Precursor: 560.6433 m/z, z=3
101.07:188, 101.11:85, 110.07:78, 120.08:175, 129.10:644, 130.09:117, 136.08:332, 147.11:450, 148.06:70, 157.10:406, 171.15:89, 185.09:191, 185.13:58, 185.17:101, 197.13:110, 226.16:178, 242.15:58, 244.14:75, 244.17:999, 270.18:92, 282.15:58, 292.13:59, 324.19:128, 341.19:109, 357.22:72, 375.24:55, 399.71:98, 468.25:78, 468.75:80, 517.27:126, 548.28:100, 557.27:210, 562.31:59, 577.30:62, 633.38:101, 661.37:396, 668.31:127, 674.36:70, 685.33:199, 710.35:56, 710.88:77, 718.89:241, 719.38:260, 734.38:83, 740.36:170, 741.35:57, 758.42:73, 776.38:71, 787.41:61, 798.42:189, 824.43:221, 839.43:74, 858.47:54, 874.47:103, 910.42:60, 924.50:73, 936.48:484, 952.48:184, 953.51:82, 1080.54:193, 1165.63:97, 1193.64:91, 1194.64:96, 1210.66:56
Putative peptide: LRDYIYQQLKDPK
Estimated confidence: firm, 99%
Modified residues: none | Precursor mass error: +2.3 ppm | Matched intensity: 50% | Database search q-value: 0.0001 | Taxon: Saccharomyces cerevisiae | Precursor neutral mass: 1678.908 Da | Residues the ladder does not order: L1-Y4, K10-D11
Fragment assignments:
* 101.07 = Imm-Q
* 101.11 = Imm-K
* 129.10 = y1-H2O
* 130.09 = y1-NH3
* 136.08 = Imm-Y
* 147.11 = y1
* 226.16 = y2-H2O
* 244.17 = y2
* 357.22 = internal LKD
* 548.28 = b4
* 633.38 = a5
* 661.37 = b5
* 710.35 = b11-NH3++
* 718.89 = b11++
* 758.42 = b12-H2O++
* 824.43 = b6
* 924.50 = a7
* 952.48 = b7
* 1080.54 = b8
* 1165.63 = a9
* 1193.64 = b9
* 1194.64 = b9 iso1

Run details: organism=Saccharomyces cerevisiae. The study screens AMPylated (and phosphorylated) proteins in yeast mitochondria from wild-type cells and cells lacking the SelO-family AMPylase Fmp40. Percoll-purified mitochondria from both strains were analysed label-free, alongside Trx3-myc pull-downs from both backgrounds. A role for Atp16 serine 29 modification in ATP synthase coupling was then tested with point mutants. Recorded for this sample: material: mitochondria; genotype: wild type; method: Orbitrap Exploris 480, DDA positive mode. Proteins were digested with trypsin. The peptide ions were fragmented by HCD.